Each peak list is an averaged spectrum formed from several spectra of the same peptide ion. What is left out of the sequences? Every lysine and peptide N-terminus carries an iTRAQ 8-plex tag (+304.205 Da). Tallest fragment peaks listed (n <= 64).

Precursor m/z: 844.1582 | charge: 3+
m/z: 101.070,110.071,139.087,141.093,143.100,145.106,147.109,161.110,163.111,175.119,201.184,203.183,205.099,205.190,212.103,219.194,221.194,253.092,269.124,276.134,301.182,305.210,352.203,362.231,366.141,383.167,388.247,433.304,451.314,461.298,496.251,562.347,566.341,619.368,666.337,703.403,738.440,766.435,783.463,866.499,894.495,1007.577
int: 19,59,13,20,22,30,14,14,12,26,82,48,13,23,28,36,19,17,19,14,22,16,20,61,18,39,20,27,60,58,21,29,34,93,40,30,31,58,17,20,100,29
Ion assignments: [(101.07, "imm Q"), (110.07, "imm H"), (205.10, "int GF"), (212.10, "int PN"), (253.09, "int HD"), (269.12, "int PNG"), (276.13, "int FQ"), (305.21, "cleaved tag"), (352.20, "y_3^2"), (362.23, "b_1"), (383.17, "int PNGN"), (433.30, "a_2"), (451.31, "y_1"), (461.30, "b_2"), (496.25, "int PNGNI"), (562.35, "b_3"), (566.34, "y_2"), (619.37, "b_4"), (703.40, "y_3"), (738.44, "a_5"), (766.44, "b_5"), (866.50, "a_6"), (894.50, "b_6"), (1007.58, "b_7")]
Candidate: GVTGFQILPNGNIVLHDK
Probability correct: 0.99
Elemental formula: C101[13C]14H188N30[15N]2O31; Calculated mass: 2529.4529 Da; Share of listed intensity explained: 65%; Bonds covered: 10 of 17; Source protein: EP1-like glycoprotein 2 (At1g78830, Q9ZVA2); Location: 136-153; Order not shown by the fragments: L8-L15

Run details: Sample source (organism): Arabidopsis thaliana. Fragmentation type: HCD.